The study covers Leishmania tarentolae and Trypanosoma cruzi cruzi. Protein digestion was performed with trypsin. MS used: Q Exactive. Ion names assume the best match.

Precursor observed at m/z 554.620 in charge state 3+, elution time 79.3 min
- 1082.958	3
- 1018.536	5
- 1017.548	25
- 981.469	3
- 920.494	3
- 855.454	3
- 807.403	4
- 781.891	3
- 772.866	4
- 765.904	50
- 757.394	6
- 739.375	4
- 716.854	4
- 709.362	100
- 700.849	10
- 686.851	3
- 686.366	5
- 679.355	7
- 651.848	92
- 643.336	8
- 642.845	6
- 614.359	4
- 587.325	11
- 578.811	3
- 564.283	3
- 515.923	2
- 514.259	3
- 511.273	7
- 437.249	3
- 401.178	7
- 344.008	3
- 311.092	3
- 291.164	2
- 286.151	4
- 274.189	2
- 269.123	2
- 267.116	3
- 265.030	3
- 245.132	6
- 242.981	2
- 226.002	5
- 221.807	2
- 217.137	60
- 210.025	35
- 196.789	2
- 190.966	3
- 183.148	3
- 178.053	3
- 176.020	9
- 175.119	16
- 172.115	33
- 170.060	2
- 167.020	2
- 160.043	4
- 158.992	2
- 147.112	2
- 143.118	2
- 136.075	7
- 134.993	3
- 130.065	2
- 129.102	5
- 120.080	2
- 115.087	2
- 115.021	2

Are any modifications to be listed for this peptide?
Yes. On the peptide: deamidation on N3.

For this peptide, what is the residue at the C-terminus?
It is arginine (R).

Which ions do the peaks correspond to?
709.362 (y11(2+)) | 651.848 (y10(2+)) | 217.137 (a2) | 765.904 (y12(2+)) | 1017.548 (y8) | 175.119 (y1) | 587.325 (y9(2+)) | 700.849 (y11-NH3(2+)) | 643.336 (y10-NH3(2+)) | 136.075 (imm(Y)) | 679.355 (y5) | 401.178 (int N(+0.98)ER) | 757.394 (y12-NH3(2+)) | 245.132 (b2) | 642.845 (y10-H2O(2+)) | 286.151 (int ER) | 807.403 (y6) | 514.259 (int LN(+0.98)ER) | 920.494 (y7) | 578.811 (y9-NH3(2+)) | 437.249 (y3) | 274.189 (y2)

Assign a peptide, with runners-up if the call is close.
MLN(+0.98)ERPLQNQYVR
Confidence: very high, 99%
Lower-ranked matches: none

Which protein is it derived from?
Uncharacterized protein (C3747_110g63, A0A2V2WDT7, Trypanosoma cruzi), residues 229 to 241 (other genes whose proteins hold it: 2).

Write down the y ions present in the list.
y1, y2, y3, y5, y6, y7, y8, y9, y10, y11 and y12.

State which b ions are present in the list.
b2.